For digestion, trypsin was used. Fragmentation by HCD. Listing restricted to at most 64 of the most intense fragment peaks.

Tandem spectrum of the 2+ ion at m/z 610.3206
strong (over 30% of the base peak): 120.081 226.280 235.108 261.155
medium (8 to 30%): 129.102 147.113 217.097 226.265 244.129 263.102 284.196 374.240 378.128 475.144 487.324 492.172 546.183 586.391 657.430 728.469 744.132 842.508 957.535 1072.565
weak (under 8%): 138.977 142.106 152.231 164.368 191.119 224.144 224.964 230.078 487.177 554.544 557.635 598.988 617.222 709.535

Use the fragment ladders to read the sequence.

The neutral mass of the precursor (m/z 610.3206, 2+) is 1218.627 Da.

y ladder as read from the C-terminus, with water plus a proton (19.018) as the base:
y1 147.113: +128.095 = K
y2 261.155: +114.042 = N
y3 374.240: +113.085 = L/I
y4 487.324: +113.084 = L/I
y5 586.391: +99.067 = V
y6 657.430: +71.039 = A
y7 728.469: +71.039 = A
y8 842.508: +114.039 = N
y9 957.535: +115.027 = D
y10 1072.565: +115.030 = D
How far from the last y ion to MH+? 147.07 = F

Stepping through the b ions from the N-terminus, beginning from a proton (1.007):
b2 263.102: +262.095 = a gap, perhaps D + F, or M + M
b3 378.128: +115.026 = D
b4 492.172: +114.044 = N

The assignment is FDDNAAVIINK, and calculation gives its mass as 1218.624 Da. The masses do not tell L from I, so that choice is not read from the ladders.

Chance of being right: 99%
Fragment assignments:
immonium F	120.08
y1-H2O	129.10
y1	147.11
DN internal	230.08
a2	235.11
y2-NH3	244.13
y2	261.16
b2	263.10
AVI internal	284.20
y3	374.24
b3	378.13
b4-NH3	475.14
y4	487.32
b4	492.17
b5-NH3	546.18
y5	586.39
b6-NH3	617.22
y6	657.43
y7	728.47
y8	842.51
y9	957.54
y10	1072.57